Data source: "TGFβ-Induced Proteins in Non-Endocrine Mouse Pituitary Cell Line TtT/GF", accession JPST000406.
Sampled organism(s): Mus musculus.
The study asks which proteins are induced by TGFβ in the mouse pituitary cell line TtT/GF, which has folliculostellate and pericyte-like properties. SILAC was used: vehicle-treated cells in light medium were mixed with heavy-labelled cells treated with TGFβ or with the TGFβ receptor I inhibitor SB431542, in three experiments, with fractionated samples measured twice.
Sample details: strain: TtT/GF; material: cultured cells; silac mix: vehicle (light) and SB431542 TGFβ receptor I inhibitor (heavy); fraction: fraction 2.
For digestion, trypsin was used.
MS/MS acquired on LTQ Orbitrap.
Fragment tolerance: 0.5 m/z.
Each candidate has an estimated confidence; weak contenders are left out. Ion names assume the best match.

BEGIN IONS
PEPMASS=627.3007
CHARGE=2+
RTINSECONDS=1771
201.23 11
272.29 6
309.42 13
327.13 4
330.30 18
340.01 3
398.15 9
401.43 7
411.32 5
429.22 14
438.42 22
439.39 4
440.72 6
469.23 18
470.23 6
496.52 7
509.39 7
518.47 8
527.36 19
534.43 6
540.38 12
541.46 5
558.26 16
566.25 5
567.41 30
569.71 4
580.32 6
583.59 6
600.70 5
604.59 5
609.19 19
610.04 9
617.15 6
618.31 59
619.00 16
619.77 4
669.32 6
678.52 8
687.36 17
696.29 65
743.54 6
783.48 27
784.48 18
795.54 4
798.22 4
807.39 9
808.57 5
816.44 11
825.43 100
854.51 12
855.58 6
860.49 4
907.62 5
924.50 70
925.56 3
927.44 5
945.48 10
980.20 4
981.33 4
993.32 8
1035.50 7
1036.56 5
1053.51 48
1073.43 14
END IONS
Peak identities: b2 at 201.23; y2 at 309.42; b3 at 330.30; a4 at 401.43; b4-H2O at 411.32; b4 at 429.22; y3 at 438.42; y3+i at 439.39; y8-H2O²⁺ at 518.47; y8²⁺ at 527.36; b5-H2O at 540.38; b5-H2O+i at 541.46; b5 at 558.26; y4 at 567.41; parent-H2O²⁺ at 618.31; b6-H2O at 669.32; y5-H2O at 678.52; b6 at 687.36; y5 at 696.29; y6-H2O at 807.39; y6-H2O+i at 808.57; b7 at 816.44; y6 at 825.43; y7 at 924.50; y7+i at 925.56; b8-H2O at 927.44; b8 at 945.48; y8-H2O at 1035.50; y8 at 1053.51; b9 at 1073.43
Possible peptides:
1) SLEVEEEEQR[Label:13C(6)] (prob. 99%)
Chemical formula: C44[13C]6H82N14O23; Monoisotopic mass: 1252.5879 Da; Share of listed intensity explained: 70%; Bonds covered: 8 of 9; Protein: Nestin (Nes, Q6P5H2); Residues: 862-871; Taxon: Mus musculus; Observed mass: 1252.587 Da; Residues whose order the peaks leave open: S1-L2